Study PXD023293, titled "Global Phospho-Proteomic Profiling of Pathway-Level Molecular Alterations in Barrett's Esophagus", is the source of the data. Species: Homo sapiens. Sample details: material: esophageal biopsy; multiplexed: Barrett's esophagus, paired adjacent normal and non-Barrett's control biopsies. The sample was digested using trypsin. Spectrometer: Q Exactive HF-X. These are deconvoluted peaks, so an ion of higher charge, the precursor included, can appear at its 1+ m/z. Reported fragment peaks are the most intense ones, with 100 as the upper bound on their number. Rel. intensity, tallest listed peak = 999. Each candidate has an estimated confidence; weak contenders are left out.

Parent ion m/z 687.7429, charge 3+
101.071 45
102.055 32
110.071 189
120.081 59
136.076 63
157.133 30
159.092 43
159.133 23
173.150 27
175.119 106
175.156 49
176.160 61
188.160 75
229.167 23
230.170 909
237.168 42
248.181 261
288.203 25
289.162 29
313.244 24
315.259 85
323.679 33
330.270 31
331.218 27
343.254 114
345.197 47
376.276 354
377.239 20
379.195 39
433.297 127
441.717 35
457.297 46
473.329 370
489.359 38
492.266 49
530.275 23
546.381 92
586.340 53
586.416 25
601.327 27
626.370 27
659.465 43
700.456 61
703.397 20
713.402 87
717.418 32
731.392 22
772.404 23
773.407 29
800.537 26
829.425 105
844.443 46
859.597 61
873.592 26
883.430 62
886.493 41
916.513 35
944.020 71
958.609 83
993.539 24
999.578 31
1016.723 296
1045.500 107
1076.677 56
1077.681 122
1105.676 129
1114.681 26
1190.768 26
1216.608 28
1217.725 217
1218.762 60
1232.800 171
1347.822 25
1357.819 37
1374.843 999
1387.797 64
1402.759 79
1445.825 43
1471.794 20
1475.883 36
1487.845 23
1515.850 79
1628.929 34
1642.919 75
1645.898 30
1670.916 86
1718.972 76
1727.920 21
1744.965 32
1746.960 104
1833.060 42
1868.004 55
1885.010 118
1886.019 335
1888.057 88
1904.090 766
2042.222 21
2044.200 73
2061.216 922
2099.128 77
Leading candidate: (+229.16)-LNEQDTDK(+229.16)LLGK(+229.16)
Assignment confidence: 99%
Next best: -
Mods: a TMT 6/10/11-plex tag on the N-terminus, a TMT 6/10/11-plex tag on K8 and a TMT 6/10/11-plex tag on K12
Precursor error: -0.8 ppm
Share of listed intensity explained: 37%
Precursor neutral mass: 2060.207 Da
Residues the ladder does not order: T6-D7
Peak annotations: Imm-Q (101.071), Imm-E (102.055), whole tag (230.170), a1 (315.259), b1 (343.254), y1 (376.276), y2 (433.297), b2 (457.297), y3 (546.381), b3 (586.340), y4 (659.465), b5 (829.425), y5 (1016.723), b7 (1045.500), y7 (1232.800), y8 (1347.822), b8 (1402.759), y9 (1475.883), a9 (1487.845), b9 (1515.850), b10 (1628.929), y11 (1718.972), precursor (2061.216)